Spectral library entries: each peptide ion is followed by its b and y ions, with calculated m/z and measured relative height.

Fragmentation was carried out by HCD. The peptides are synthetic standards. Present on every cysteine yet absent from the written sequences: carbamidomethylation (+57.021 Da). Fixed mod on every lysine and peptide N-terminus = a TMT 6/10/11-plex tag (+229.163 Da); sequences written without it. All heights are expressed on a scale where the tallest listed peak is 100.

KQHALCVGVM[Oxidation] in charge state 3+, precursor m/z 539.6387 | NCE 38
166.053 100 y1
265.122 12 y2
294.218 1 b1²⁺
322.143 2 y3
358.247 4 b2²⁺
421.212 1 y4
426.776 44 b3²⁺
462.295 78 b4²⁺
518.837 71 b5²⁺
587.428 4 b1
598.852 74 b6²⁺
648.387 19 b7²⁺
676.897 64 b8²⁺
715.487 2 b2
726.432 3 b9²⁺
852.546 2 b3
923.583 2 b4
1036.667 1 b5

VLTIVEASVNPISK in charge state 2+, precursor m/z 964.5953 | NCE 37
329.239 80 b1
376.276 36 y1
442.323 56 b2
463.308 64 y2
543.370 84 b3
576.392 4 y3
656.454 58 b4
673.445 100 y4
755.523 43 b5
787.488 41 y5
884.565 36 b6
886.556 11 y6
973.588 18 y7
1042.635 18 b8
1044.625 17 y8
1141.703 2 b9
1173.668 16 y9
1255.746 15 b10
1272.736 17 y10
1385.820 6 y11
1465.883 1 b12
1486.868 6 y12
1599.952 5 y13

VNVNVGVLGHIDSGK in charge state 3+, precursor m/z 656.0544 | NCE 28
443.253 2 y6²⁺
471.764 1 y7²⁺
520.329 1 y3
609.861 4 b10²⁺
635.356 4 y4
655.885 4 y11²⁺
656.393 100 b4
666.404 2 b11²⁺
748.440 1 y5

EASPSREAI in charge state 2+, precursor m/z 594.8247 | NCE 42
132.102 15 y1
203.139 10 y2
359.213 25 b1
429.238 33 b6²⁺
430.250 21 b2
488.283 5 y4
493.759 13 b7²⁺
517.282 100 b3
529.277 12 b8²⁺
575.315 2 y5
614.335 2 b4
672.367 18 y6
701.367 20 b5
759.400 7 y7
830.437 26 y8